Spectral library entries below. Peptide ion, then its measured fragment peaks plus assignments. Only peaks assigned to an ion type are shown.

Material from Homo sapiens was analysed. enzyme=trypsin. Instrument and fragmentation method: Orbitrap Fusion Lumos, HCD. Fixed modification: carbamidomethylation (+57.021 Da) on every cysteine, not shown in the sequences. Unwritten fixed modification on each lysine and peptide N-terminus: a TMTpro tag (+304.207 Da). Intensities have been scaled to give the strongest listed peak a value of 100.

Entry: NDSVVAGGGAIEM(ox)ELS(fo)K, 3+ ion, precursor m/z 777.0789
172.072   2 <int GGG> | 186.087   3 <int AGG> | 243.109   17 <int AGGG> | 243.134   7 <int IE> | 249.090   3 <int EM(ox)-CO> | 259.075   22 <int EM(ox)-H2O> | 277.085   22 <int EM(ox)> | 305.214   7 <cleaved tag>
372.159   3 <int IEM(ox)-H2O> | 388.117   19 <int EM(ox)E-H2O> | 390.169   6 <int IEM(ox)> | 406.128   11 <int EM(ox)E> | 419.258   5 <b(1)> | 451.320   34 <y(1)> | 478.258   7 <y(5)(2+)> | 519.211   6 <int IEM(ox)E>
534.285   14 <b(2)> | 548.337   22 <y(2)-H2O> | 566.347   87 <y(2)> | 603.307   9 <b(3)-H2O> | 621.317   26 <b(3)> | 679.431   61 <y(3)> | 692.391   15 <a(4)> | 702.374   10 <b(4)-H2O>
720.385   100 <b(4)> | 755.747   6 <precursor-CH4SO(3+)> | 790.464   8 <y(4)-H2O> | 801.443   3 <b(5)-H2O> | 808.474   37 <y(4)> | 819.454   89 <b(5)> | 890.491   44 <b(6)> | 891.506   27 <y(5)-CH4SO>
947.511   14 <b(7)> | 955.509   17 <y(5)> | 1004.533   17 <b(8)> | 1020.552   37 <y(6)-CH4SO> | 1033.558   3 <a(9)> | 1061.554   31 <b(9)> | 1066.542   7 <y(6)-H2O> | 1084.551   30 <y(6)>
1104.596   10 <a(10)> | 1115.565   3 <b(10)-NH3> | 1132.592   76 <b(10)> | 1197.634   5 <y(7)> | 1245.676   22 <b(11)> | 1374.718   12 <b(12)> | 1439.737   4 <y(11)> | 1510.782   3 <y(12)>
Certainty: 0.90

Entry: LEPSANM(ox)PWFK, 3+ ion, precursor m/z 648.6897
120.081   6 <immonium F> | 159.091   18 <immonium W> | 186.087   5 <int AN> | 256.144   28 <int PW-CO> | 262.085   5 <int NM(ox)> | 284.139   22 <int PW> | 305.214   11 <cleaved tag> | 370.172   11 <int PSAN>
384.225   6 <y(3)-NH3(2+)> | 390.304   4 <a(1)> | 418.299   22 <b(1)> | 441.264   10 <y(4)(2+)> | 451.320   79 <y(1)> | 519.346   4 <a(2)> | 547.341   85 <b(2)> | 598.389   100 <y(2)>
627.358   20 <precursor-CH4SO(3+)> | 644.395   3 <b(3)> | 703.431   3 <a(4)> | 713.415   21 <b(4)-H2O> | 731.426   25 <b(4)> | 774.468   6 <a(5)> | 784.466   31 <y(3)> | 802.463   35 <b(5)>
881.521   70 <y(4)> | 888.513   4 <a(6)> | 916.506   39 <b(6)> | 999.543   10 <b(7)-CH4SO> | 1046.517   3 <b(7)-NH3> | 1063.539   21 <b(7)>
Certainty: 0.99

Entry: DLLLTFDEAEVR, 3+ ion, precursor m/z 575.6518
120.081   28 <immonium F> | 158.092   4 <y(1)-NH3> | 175.119   19 <y(1)> | 187.144   2 <int LT-CO> | 197.128   4 <int LT-H2O> | 201.087   2 <int EA> | 215.138   2 <int LT> | 217.081   2 <int DE-CO>
221.128   21 <int TF-CO> | 231.112   3 <int TF-H2O> | 235.107   2 <int FD-CO> | 245.076   5 <int DE> | 249.123   5 <int TF> | 257.160   4 <y(2)-NH3> | 263.102   6 <int FD> | 274.187   26 <y(2)>
305.214   2 <cleaved tag> | 316.114   4 <int DEA> | 364.150   4 <int TFD> | 392.145   3 <int FDE> | 403.229   7 <y(3)> | 420.241   37 <b(1)> | 474.267   21 <y(4)> | 505.331   7 <a(2)>
533.326   79 <b(2)> | 585.298   5 <y(5)-H2O> | 603.309   33 <y(5)> | 618.415   12 <a(3)> | 646.410   100 <b(3)> | 700.327   3 <y(6)-H2O> | 701.314   2 <y(6)-NH3> | 718.336   48 <y(6)>
731.499   2 <a(4)> | 759.493   23 <b(4)> | 842.530   14 <b(5)-H2O> | 860.539   5 <b(5)> | 865.405   29 <y(7)> | 948.442   4 <y(8)-H2O> | 966.452   30 <y(8)> | 1061.526   4 <y(9)-H2O>
1079.536   8 <y(9)>
Certainty: 0.99